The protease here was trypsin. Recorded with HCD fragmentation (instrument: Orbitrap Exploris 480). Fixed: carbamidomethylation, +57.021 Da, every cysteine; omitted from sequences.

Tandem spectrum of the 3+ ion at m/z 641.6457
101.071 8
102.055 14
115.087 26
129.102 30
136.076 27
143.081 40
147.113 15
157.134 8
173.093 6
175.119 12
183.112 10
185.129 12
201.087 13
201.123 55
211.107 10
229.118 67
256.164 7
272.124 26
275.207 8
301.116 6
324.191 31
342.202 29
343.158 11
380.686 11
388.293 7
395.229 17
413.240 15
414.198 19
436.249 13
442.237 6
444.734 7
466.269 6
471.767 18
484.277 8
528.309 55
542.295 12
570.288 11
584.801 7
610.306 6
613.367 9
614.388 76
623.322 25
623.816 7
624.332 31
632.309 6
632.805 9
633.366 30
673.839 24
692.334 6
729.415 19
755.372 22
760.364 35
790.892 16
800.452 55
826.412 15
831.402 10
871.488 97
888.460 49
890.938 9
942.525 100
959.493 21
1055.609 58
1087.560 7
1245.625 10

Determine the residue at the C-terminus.
Lysine (K).

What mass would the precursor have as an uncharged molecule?
Neutral mass: 1921.915 Da; formula: (m/z − 1.00728) × 3.

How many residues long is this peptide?
A total of 18 residues.

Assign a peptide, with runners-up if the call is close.
- AAEAAYTGTQAPVEEMRK (99%)

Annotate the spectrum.
147.113	y1
692.334	y5
888.460	y7
444.734	y7++
959.493	y8
1087.560	y9
1245.625	y11
623.322	y11++
673.839	y12++
755.372	y13++
790.892	y14++
826.412	y15++
890.938	y16++
143.081	b2
272.124	b3
343.158	b4
414.198	b5
129.102	y1-H2O
115.087	a2
101.071	imm(Q)
102.055	imm(E)
136.076	imm(Y)